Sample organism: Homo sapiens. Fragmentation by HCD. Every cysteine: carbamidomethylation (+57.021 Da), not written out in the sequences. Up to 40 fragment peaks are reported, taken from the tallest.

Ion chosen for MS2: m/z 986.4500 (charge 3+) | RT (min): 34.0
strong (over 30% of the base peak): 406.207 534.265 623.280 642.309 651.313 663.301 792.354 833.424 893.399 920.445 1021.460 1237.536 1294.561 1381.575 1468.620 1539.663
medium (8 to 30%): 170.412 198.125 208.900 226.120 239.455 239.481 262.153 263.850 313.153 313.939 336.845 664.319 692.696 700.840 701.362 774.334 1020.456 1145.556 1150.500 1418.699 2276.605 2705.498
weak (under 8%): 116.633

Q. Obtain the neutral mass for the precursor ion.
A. The m/z less the proton mass (1.00728), all multiplied by 3, is 2956.328 Da.

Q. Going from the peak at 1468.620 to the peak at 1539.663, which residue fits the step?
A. Gap: 71.043 | Match: alanine (A) | Residue mass: 71.037

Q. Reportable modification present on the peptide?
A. No.

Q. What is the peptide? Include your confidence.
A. TTPDHAPLSPQSSVASSGSEQTEEQGSSR, 99%

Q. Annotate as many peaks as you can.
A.
663.30: y6
1294.56: y12
1539.66: y15
623.28: b6
406.21: y4
920.45: b9
1381.58: y13
1021.46: y9
792.35: y7
1468.62: y14
534.27: y5
1237.54: y11
651.31: b13-H2O^2+
893.40: y8
833.42: b8
1150.50: y10
226.12: int PQ
1145.56: b11
198.13: int PQ-CO
700.84: b14-H2O^2+
262.15: y2
774.33: y7-H2O
1418.70: b14
313.15: int SPQ

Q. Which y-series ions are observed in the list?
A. y2, y4, y5, y6, y7, y8, y9, y10, y11, y12, y13, y14 and y15.

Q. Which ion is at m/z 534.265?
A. The annotation at m/z 534.265 is y5, which stands for the last 5 residues (QGSSR), charge 1+.

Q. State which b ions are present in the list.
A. b6, b8, b9, b11 and b14.

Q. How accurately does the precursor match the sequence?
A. From the calculated m/z, 986.4500, an error of 0.0 ppm follows.